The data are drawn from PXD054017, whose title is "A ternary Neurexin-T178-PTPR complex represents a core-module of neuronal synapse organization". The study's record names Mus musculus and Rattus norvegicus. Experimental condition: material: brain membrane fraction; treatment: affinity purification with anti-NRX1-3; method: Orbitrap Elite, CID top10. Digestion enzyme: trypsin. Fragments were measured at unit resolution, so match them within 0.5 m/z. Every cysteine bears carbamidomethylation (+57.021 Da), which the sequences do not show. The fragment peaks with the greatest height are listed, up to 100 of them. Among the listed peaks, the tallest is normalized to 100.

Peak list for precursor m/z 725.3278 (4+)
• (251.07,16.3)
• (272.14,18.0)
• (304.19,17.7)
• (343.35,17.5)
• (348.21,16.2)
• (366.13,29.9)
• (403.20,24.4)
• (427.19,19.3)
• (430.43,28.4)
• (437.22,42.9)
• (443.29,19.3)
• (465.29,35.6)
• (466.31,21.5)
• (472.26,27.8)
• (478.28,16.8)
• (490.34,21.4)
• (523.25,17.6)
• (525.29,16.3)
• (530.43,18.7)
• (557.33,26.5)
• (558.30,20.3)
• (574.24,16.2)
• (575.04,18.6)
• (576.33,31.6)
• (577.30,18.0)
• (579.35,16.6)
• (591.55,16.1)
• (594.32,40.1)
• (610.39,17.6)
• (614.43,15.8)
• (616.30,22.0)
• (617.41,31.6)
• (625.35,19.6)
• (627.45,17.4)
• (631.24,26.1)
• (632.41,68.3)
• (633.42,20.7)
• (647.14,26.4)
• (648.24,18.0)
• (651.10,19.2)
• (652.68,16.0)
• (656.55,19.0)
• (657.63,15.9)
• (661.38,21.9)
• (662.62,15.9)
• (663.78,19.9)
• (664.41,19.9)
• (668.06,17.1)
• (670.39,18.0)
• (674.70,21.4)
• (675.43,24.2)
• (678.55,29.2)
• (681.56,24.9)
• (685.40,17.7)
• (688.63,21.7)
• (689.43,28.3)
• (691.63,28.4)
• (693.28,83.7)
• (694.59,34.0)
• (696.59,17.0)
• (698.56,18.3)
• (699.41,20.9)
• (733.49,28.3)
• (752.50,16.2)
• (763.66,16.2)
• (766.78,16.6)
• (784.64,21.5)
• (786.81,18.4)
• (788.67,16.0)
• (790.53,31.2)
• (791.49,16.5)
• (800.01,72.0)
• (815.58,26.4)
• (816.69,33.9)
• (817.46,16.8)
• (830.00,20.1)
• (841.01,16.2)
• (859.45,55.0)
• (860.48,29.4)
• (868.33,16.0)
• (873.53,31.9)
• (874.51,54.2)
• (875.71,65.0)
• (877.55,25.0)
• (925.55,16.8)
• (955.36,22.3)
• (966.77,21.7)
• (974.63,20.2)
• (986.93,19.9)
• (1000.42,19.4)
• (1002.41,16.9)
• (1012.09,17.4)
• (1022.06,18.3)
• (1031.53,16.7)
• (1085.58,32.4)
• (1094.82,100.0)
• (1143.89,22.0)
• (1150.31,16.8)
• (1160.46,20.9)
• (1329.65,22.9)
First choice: YSDVEVPASVTGHSFASDGDSGTCSPLR
Estimated confidence: 0.99
Formula: C121H184N34O47S; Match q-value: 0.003; Order taken from the database: Y1-S2, P7-T11, G12-S17, G19-D20, S21-G22, S25-R28
Fragment annotation: 251.07 -> b2, 348.21 -> b3-H2O, 366.13 -> b3, 465.29 -> b4, 472.26 -> y4, 576.33 -> b5-H2O, 594.32 -> b5, 614.43 -> y5-H2O, 632.41 -> y5, 633.42 -> y5 isotope, 675.43 -> b6-H2O, 693.28 -> b6, 733.49 -> y6, 790.53 -> y7 or b7, 868.33 -> b17(2+), 875.71 -> y17(2+), 877.55 -> y8, 925.55 -> b18(2+), 1031.53 -> y10-H2O